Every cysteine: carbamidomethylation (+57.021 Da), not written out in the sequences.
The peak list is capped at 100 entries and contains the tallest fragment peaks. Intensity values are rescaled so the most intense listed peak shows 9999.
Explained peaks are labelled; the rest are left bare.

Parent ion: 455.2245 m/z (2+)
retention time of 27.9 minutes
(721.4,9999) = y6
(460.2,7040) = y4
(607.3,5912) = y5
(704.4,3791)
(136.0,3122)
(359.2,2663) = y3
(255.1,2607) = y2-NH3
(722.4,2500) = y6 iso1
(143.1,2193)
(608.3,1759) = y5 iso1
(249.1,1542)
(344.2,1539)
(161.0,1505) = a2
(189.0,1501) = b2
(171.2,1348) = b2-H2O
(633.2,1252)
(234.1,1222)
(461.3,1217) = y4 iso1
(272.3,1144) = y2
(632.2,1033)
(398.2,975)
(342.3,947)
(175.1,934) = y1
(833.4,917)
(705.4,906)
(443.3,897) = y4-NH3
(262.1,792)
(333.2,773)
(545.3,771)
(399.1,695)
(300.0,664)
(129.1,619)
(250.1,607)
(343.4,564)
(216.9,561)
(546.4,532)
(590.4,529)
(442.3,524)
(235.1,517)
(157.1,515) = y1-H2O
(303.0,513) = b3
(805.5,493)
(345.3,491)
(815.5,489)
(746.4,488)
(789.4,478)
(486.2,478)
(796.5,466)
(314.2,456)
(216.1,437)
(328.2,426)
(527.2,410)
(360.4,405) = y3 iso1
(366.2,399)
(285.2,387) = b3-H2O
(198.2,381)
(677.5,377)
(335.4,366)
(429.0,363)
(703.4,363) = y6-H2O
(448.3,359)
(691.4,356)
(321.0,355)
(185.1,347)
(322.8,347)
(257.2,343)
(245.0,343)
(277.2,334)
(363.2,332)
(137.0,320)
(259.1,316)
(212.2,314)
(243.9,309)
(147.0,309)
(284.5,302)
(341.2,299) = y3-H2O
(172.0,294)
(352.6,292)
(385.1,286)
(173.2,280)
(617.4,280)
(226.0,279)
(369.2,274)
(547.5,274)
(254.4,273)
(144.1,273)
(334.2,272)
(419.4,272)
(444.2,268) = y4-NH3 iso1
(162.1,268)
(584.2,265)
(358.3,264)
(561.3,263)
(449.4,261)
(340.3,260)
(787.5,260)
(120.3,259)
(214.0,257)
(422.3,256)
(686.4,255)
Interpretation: STNFTSPR, probability 0.99
Chemical formula: C38H60N12O14
Calculated mass: 908.4352 Da
Mass error: -0.8 ppm
Cleavages seen: 6 of 7
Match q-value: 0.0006

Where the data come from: Source species: Arabidopsis thaliana. Conditions of this sample: treatment: CLE45 peptide; material: roots; dose: 20 nM; time: 3 h treatment; extract: anti-GFP immunoprecipitate, gel lane 15-250 kDa. Digestion was done with trypsin. Instrument used: Orbitrap Fusion. Fragment masses are of low resolution, good to about 0.5 m/z.